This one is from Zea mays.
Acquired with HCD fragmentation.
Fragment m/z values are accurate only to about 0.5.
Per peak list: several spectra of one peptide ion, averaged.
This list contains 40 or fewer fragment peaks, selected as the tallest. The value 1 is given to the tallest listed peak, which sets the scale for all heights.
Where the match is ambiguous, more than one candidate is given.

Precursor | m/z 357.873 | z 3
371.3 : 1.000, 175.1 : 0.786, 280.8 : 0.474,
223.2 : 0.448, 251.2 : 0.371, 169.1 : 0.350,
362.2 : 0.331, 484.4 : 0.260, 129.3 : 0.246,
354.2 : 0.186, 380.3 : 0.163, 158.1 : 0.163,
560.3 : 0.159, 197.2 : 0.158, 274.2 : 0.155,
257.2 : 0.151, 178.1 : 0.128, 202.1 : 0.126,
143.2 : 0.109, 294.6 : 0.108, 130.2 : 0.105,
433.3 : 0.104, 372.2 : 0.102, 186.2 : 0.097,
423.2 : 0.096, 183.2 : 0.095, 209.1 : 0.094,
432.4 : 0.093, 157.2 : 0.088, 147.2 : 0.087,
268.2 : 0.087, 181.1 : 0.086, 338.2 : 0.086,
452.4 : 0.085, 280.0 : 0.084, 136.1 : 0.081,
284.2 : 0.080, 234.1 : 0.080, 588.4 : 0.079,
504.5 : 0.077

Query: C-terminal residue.
Arginine [R].

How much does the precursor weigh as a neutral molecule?
1070.597 Da, obtained as 3 × (m/z − 1.00728).

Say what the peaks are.
175.1 y1 +R | 274.2 y2 +V | 371.3 y3 +P | 186.2 y3++ | 484.4 y4 +L | 251.2 b2 +HI | 380.3 b3 +E | 588.4 b5 +AH | 294.6 b5++ | 157.2 y1-H2O | 158.1 y1-NH3 | 257.2 y2-NH3 | 354.2 y3-NH3 | 362.2 b3-H2O | 223.2 a2 | 372.2 y3 M+1

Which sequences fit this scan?
HIEAHLPVR (high)